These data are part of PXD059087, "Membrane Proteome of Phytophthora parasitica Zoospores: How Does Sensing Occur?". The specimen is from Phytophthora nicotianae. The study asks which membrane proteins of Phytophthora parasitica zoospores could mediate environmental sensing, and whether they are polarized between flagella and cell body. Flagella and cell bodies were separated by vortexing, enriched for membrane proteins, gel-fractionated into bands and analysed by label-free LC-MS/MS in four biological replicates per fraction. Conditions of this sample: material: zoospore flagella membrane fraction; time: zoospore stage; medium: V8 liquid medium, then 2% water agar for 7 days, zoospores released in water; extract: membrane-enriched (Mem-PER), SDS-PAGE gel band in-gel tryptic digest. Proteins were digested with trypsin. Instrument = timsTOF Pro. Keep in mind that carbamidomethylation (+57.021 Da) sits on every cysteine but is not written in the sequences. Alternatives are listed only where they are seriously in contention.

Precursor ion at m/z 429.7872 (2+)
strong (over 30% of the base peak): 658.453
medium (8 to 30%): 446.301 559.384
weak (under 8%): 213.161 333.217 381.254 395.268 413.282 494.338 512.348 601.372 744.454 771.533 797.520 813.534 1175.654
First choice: SIVLISVK (confidence 0.99)
Mods: none; Calculated monoisotopic mass: 857.5586 Da; Bond coverage: 5 of 7; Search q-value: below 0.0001
Annotation: 658.453 y(6); 559.384 y(5); 446.301 y(4); 333.217 y(3); 395.268 b(4)-H2O; 771.533 y(7); 413.282 b(4); 213.161 IV internal